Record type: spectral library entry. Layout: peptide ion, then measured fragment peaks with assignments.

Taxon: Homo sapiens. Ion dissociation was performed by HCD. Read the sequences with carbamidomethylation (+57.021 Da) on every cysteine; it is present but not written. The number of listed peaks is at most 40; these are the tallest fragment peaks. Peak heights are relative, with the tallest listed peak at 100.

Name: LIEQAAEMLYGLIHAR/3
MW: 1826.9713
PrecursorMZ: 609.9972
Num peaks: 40
102.055 8 immonium E
104.053 8 immonium M
120.081 9
129.066 9
136.076 23 immonium Y
173.129 9
175.119 11 y1
199.181 100 a2
201.087 11 AE internal
227.176 31 b2
239.095 13
240.098 23 EQ-H2O internal
243.134 7 IE internal
246.156 12 y2
258.109 14 EQ internal
272.124 11 AAE internal
299.062 8
311.135 26 EQA-H2O internal
329.146 9 EQA internal
332.128 7 AEM internal
355.070 47
373.081 7
382.172 12
383.215 28 y3
415.238 11 y7²⁺
496.299 25 y4
511.215 10
537.301 6 y9²⁺
666.405 72 y6
672.859 7 y12²⁺
727.883 7 y13-H2O²⁺
728.382 8 y13-NH3²⁺
755.400 6 b7
801.410 7 y14²⁺
829.469 84 y7
942.553 36 y8
1073.593 29 y9
1202.638 18 y10
1273.674 13 y11
1344.712 11 y12
Assignment confidence: 99%

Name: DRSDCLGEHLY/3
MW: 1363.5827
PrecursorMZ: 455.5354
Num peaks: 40
204.134 15
223.155 6 HL-CO internal
233.164 6
247.107 7
249.098 4 EH-H2O internal
251.149 13 HL internal
255.109 6 b2-NH3
267.109 6 EH internal
272.135 5 b2
272.174 5
303.619 5
306.119 17 GEH-H2O internal
317.217 9
324.130 66 GEH internal
359.167 6 b3
409.219 15
430.302 4
432.224 16 y3
437.213 33 LGEH internal
445.173 4
446.251 26
474.194 69 b4
491.220 36
517.334 7
534.340 5
543.214 42
550.296 5
561.268 4 y4
575.281 5
600.276 4 y5-H2O
606.228 9 a5
610.283 17
617.199 4 b5-NH3
618.289 55 y5
618.383 11
623.305 5
634.225 100 b5
648.315 8
731.371 10 y6
796.360 8
Assignment confidence: 99%

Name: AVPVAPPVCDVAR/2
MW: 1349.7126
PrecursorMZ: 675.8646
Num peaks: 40
101.072 2
110.072 10
120.081 4
129.103 8
136.076 6
141.103 6 AP-CO internal
143.118 11 a2
147.113 4
169.098 5 AP internal
169.134 40 VP-CO internal
171.113 7 b2
175.119 10 y1
187.108 2
197.129 43 VP internal
242.151 2
268.166 44 b3
303.101 2
339.203 15
345.225 5 y3
365.218 3 PVAP internal
367.235 2 b4
402.171 2
408.706 8 y7²⁺
410.276 3 a5
438.272 4 b5
457.232 84 y8²⁺
459.304 2
492.751 8 y9²⁺
569.239 2 PPVCD internal
590.812 10 y11²⁺
600.634 3
620.282 3 y5
719.352 2 y6
787.901 3
816.405 26 y7
831.418 8
913.458 100 y8
984.495 42 y9
1083.564 8 y10
1180.617 10 y11
Assignment confidence: 99%

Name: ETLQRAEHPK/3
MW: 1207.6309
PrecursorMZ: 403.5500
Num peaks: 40
101.071 9 immonium Q
102.055 11 a1
110.071 51 immonium H
129.102 33 y1-H2O
130.086 10 y1-NH3
136.075 18
140.070 47
147.112 23 y1
167.081 8
173.128 10
185.091 31
187.143 11
213.086 12 b2-H2O
226.154 36 y2-H2O
244.165 100 y2
280.165 10
285.167 6 QR internal
301.128 11
308.160 7
326.853 9 y8³⁺
360.869 11
369.206 42 y6²⁺
381.223 7 y3
415.717 6
424.229 18 y7-H2O²⁺
424.722 37 y7-NH3²⁺
433.234 90 y7²⁺
472.259 17
480.771 6 y8-H2O²⁺
481.268 6 y8-H2O²⁺ M+1
485.245 7 QRAE internal
489.776 61 y8²⁺
494.246 14 RAEH internal
540.302 11 y9²⁺
557.262 6
594.309 6
605.277 10
622.303 31
735.387 25
810.407 8 b7-H2O
Assignment confidence: 99%